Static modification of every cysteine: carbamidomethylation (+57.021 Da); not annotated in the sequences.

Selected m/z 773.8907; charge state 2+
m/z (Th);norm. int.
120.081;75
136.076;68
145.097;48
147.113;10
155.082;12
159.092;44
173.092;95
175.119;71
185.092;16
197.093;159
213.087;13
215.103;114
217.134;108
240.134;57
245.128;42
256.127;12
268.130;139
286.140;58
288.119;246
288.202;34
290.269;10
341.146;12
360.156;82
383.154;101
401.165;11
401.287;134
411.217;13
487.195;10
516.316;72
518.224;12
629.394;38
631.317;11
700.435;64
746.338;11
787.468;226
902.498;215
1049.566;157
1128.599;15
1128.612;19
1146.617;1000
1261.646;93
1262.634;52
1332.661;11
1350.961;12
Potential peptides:
1. [+42.0106]-ATADPFDSALDLLR (99%)
Modifications: acetylation on the N-terminus
Formula: C68H107N17O24
Theoretical neutral mass: 1545.7675 Da
Precursor error: -0.4 ppm
Matched intensity: 91%
Protein match: F-actin-capping protein subunit beta (SMACR_05175, A0A8S8ZTX3)
Residues: 2-15
Protein's organism: Sordaria macrospora
Measured neutral mass: 1545.767 Da
Order not shown by the fragments: A1-T2
Peak labels: y10 = 1146.617; internal TAD = 288.119; y7 = 787.468; y8 = 902.498; b2-H2O = 197.093; y9 = 1049.566; b3-H2O = 268.130; y3 = 401.287; b2 = 215.103; internal PF-CO = 217.134; b4-H2O = 383.154; internal TA = 173.092; y11 = 1261.646; internal DPF = 360.156; immonium F = 120.081; y4 = 516.316; y1 = 175.119; y6 = 700.435; b3 = 286.140; internal TA-CO = 145.097; internal PF = 245.128; y5 = 629.394; y2 = 288.202; internal DP-CO = 185.092; y10-H2O = 1128.599; internal DP = 213.087; internal TA-H2O = 155.082; internal PFDSA = 518.224; b4 = 401.165; y11(2+) = 631.317

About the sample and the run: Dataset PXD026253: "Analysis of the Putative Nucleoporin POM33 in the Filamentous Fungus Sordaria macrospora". The origin of the sample is Sordaria macrospora. Sample conditions: material: mycelium; medium: biomalt maize medium (BMM), liquid; time: 3 days growth; extract: anti-TagRFP-T pulldown, in-gel tryptic digest. Proteins were digested with trypsin. MS instrument: Q Exactive HF. The peak lists were processed by MaxQuant, which moves fragments of known charge to their 1+ m/z.